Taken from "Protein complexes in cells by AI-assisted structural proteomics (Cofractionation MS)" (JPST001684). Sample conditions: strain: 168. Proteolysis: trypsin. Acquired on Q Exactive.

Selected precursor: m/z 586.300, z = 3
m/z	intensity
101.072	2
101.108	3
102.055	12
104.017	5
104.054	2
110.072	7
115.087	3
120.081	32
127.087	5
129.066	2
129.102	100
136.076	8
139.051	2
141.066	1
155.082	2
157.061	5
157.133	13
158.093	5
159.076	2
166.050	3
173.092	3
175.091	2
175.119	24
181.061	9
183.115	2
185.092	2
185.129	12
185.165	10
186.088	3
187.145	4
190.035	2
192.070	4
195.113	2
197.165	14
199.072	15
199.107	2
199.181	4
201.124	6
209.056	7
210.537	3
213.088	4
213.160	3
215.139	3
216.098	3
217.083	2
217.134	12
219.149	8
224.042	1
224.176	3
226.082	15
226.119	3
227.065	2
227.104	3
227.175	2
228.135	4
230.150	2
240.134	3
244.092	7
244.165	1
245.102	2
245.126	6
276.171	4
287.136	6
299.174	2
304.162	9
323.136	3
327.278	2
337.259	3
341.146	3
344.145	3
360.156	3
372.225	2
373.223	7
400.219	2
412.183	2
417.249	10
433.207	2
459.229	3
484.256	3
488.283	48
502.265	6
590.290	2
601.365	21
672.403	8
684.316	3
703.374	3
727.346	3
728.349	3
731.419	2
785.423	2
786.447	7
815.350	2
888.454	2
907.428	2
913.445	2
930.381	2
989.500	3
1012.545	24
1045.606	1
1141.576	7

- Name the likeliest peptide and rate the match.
  ENPFKEPENAIAIER
Probability: 99%

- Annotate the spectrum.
  * 101.108 = immonium K
* 102.055 = a1+
* 120.081 = immonium F
* 158.093 = y1-NH3+
* 175.119 = y1+
* 216.098 = a2+
* 226.082 = b2-H2O+
* 227.065 = b2-NH3+
* 244.092 = b2+
* 287.136 = y2-NH3+
* 299.174 = internal NAI
* 304.162 = y2+
* 323.136 = b3-H2O+
* 341.146 = b3+
* 373.223 = internal PFK
* 400.219 = y3-NH3+
* 412.183 = internal PENA
* 417.249 = y3+
* 488.283 = y4+
* 502.265 = internal PFKE
* 601.365 = y5+
* 672.403 = y6+
* 727.346 = b6-H2O+
* 786.447 = y7+
* 1012.545 = y9+
* 1141.576 = y10+